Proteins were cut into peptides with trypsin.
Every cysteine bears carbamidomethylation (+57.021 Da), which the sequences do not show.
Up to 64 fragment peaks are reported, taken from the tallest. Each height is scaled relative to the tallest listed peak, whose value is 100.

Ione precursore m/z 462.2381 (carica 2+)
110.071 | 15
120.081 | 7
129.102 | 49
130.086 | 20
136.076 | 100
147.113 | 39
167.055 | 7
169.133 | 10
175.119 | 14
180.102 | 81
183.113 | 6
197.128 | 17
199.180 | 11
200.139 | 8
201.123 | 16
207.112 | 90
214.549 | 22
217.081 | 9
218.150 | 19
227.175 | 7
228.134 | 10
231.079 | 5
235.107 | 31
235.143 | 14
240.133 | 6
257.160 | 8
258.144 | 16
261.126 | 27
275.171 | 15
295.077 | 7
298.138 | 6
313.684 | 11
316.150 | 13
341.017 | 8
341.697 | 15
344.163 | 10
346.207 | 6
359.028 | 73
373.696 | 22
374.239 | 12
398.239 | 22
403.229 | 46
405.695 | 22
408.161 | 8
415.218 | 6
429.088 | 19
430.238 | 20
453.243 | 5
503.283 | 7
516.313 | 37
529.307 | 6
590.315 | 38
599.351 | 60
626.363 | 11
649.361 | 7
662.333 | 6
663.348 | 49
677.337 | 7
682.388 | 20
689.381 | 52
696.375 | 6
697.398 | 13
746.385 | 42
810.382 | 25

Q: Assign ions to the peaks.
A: {"147.113": "y1", "218.150": "y2", "346.207": "y4", "403.229": "y5", "516.313": "y6", "663.348": "y7", "810.382": "y8", "405.695": "y8 2+", "261.126": "b2", "408.161": "b3", "129.102": "y1-H2O", "130.086": "y1-NH3", "200.139": "y2-H2O", "201.123": "y2-NH3", "599.351": "y7-CH4SO", "746.385": "y8-CH4SO", "373.696": "y8-CH4SO 2+", "197.128": "b2-CH4SO", "344.163": "b3-CH4SO", "430.238": "prec-CH4SO 2+", "228.134": "internal LGG"}

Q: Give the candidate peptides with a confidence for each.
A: IM(+15.99)M(+15.99)LGGAAK
Conf.: 99%